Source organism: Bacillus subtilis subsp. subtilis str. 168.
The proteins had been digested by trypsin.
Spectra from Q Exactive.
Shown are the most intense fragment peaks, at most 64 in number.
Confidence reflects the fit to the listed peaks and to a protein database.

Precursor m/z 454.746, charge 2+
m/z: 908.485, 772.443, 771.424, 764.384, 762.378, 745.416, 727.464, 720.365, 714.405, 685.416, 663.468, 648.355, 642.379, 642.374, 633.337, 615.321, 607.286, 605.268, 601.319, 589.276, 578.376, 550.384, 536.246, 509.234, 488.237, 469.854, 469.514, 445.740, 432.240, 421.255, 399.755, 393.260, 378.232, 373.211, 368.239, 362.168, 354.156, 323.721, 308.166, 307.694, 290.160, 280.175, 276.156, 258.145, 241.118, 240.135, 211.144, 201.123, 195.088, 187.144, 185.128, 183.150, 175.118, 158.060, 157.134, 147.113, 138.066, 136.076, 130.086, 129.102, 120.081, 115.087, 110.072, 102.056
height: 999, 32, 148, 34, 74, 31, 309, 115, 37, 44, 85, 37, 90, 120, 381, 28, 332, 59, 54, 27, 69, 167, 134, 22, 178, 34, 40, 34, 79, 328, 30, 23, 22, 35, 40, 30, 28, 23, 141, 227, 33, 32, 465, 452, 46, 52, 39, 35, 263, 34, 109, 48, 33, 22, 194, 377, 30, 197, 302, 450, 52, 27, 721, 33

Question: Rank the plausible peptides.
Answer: HGILPDEK
Assignment confidence: 99%
Other possibilities: none

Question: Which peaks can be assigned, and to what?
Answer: 102.056 (Imm-E) | 110.072 (Imm-H) | 129.102 (y1-H2O) | 130.086 (y1-NH3) | 147.113 (y1) | 183.150 (internal-LP-CO) | 195.088 (b2) | 211.144 (internal-LP) | 258.145 (y2-H2O) | 276.156 (y2) | 280.175 (a3) | 290.160 (b3-H2O) | 393.260 (a4) | 421.255 (b4) | 445.740 (prec-H2O²⁺) | 488.237 (y4) | 601.319 (y5) | 615.321 (b6-H2O) | 633.337 (b6) | 714.405 (y6) | 762.378 (b7) | 771.424 (y7) | 908.485 (prec)

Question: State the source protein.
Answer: N-acetyl-alpha-D-glucosaminyl L-malate synthase (bshA, P42982), residues 193 to 200.